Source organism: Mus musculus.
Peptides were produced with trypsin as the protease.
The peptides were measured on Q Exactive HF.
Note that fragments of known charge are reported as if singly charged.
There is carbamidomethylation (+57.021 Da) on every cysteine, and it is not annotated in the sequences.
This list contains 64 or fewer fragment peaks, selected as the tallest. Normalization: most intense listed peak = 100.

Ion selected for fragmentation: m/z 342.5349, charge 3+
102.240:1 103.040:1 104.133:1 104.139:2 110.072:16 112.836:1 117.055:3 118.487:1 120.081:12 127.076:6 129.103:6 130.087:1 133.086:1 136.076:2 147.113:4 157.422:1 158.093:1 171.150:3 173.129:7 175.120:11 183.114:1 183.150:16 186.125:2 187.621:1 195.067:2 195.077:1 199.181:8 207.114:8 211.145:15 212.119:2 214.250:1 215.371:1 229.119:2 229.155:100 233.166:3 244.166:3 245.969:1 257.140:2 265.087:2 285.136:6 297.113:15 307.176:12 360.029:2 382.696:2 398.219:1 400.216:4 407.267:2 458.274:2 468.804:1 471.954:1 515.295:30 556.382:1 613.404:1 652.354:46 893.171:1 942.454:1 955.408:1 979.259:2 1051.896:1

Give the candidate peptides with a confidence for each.
LLFHGSPVR (confident, 99%)

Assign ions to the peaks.
* 175.120 = y1
* 186.125 = y3^2
* 458.274 = y4
* 515.295 = y5
* 652.354 = y6
* 400.216 = y7^2
* 158.093 = y1-NH3
* 199.181 = a2
* 398.219 = internal LFH
* 110.072 = imm. H
* 120.081 = imm. F

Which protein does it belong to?
Protein mono-ADP-ribosyltransferase PARP4 (Parp4, E9PYK3), residues 428 to 436.

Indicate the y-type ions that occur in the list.
y1, y3, y4, y5, y6 and y7.

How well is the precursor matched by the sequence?
Calculation gives m/z 342.5345, hence an error of +1.0 ppm.